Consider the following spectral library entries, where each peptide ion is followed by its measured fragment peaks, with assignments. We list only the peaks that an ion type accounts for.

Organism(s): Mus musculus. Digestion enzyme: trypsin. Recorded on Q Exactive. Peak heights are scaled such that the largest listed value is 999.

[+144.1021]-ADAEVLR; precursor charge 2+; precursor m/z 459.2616
112.0870   60 [immonium R-NH3]; 145.1080   330 [tag ion]
158.0930   203 [y1-NH3]; 175.1190   999 [y1]
187.0720   42 [internal-DA]; 188.1510   179 [a1]
201.0870   72 [internal-AE]; 216.1460   193 [b1]
271.1770   180 [y2-NH3]; 288.2030   68 [y2]
300.1560   74 [internal-AEV]; 316.1140   104 [internal-DAE]
331.1740   785 [b2]; 370.2450   55 [y3-NH3]
387.2720   185 [y3]; 402.2110   181 [b3]
415.1810   44 [internal-DAEV]; 503.2590   86 [a4]
516.3140   65 [y4]; 531.2530   717 [b4]
569.3410   120 [y5-H2O]; 587.3520   583 [y5]
602.3280   40 [a5]; 630.3190   237 [b5]
702.3800   320 [y6]
Chance of being right: 0.99

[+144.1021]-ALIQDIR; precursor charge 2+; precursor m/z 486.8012
101.0710   16 [immonium Q]; 112.0870   20 [immonium R-NH3]
145.1080   142 [tag ion]; 158.0920   81 [y1-NH3]
175.1190   413 [y1]; 188.1510   66 [a1]
216.1460   139 [b1]; 244.0930   34 [internal-QD]
271.1770   85 [y2-NH3]; 288.2030   999 [y2]
301.2360   41 [a2]; 329.2300   248 [b2]
357.1760   37 [internal-IQD]; 414.3190   59 [a3]
442.3140   119 [b3]; 531.2890   39 [y4]
570.3740   47 [b4]; 644.3730   58 [y5]
685.4010   180 [b5]; 757.4570   122 [y6]
Chance of being right: 0.95
Close rivals: [+144.1021]-ALLQDLR - 0.05